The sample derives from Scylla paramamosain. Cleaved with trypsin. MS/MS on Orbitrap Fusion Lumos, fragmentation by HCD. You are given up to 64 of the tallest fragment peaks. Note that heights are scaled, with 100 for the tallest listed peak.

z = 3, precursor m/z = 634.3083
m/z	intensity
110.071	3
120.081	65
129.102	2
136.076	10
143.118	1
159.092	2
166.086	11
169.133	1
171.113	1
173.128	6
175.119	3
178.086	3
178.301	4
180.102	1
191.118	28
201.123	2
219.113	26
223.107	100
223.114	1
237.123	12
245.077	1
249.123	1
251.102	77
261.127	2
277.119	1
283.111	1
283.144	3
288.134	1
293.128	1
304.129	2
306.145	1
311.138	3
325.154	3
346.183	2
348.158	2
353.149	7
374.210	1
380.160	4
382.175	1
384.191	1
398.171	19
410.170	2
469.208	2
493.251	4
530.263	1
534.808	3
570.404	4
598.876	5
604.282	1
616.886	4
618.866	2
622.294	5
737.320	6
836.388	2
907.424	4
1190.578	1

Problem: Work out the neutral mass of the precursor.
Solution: 1899.903 Da, found by subtracting 1.00728 from the m/z and multiplying the difference by 3.

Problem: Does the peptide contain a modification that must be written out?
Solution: Yes, the peptide carries oxidation on M5.

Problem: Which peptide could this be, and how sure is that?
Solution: TVSLM(ox)YPSVAVDEFGNR 99%

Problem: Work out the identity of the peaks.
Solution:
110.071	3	unknown
120.081	65	imm(F)
129.102	2	unknown
136.076	10	imm(Y)
143.118	1	unknown
159.092	2	unknown
166.086	11	unknown
169.133	1	unknown
171.113	1	unknown
173.128	6	a(2)
175.119	3	y(1)
178.086	3	unknown
178.301	4	unknown
180.102	1	unknown
191.118	28	unknown
201.123	2	b(2)
219.113	26	unknown
223.107	100	unknown
223.114	1	unknown
237.123	12	unknown
245.077	1	unknown
249.123	1	unknown
251.102	77	unknown
261.127	2	unknown
277.119	1	unknown
283.111	1	unknown
283.144	3	unknown
288.134	1	unknown
293.128	1	unknown
304.129	2	unknown
306.145	1	unknown
311.138	3	unknown
325.154	3	unknown
346.183	2	y(3)
348.158	2	SLM(ox) internal
353.149	7	unknown
374.210	1	unknown
380.160	4	unknown
382.175	1	unknown
384.191	1	unknown
398.171	19	unknown
410.170	2	unknown
469.208	2	unknown
493.251	4	y(4)
530.263	1	b(5)-18
534.808	3	unknown
570.404	4	unknown
598.876	5	unknown
604.282	1	y(5)-18
616.886	4	unknown
618.866	2	unknown
622.294	5	y(5)
737.320	6	y(6)
836.388	2	y(7)
907.424	4	y(8)
1190.578	1	y(11)

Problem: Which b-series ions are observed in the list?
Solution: b2.

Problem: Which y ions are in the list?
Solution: y1, y3, y4, y5, y6, y7, y8 and y11.

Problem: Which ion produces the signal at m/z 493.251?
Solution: Peak m/z 493.251 -> y(4): the last 4 residues (FGNR), charge 1+.

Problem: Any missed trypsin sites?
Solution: Missed sites: 0.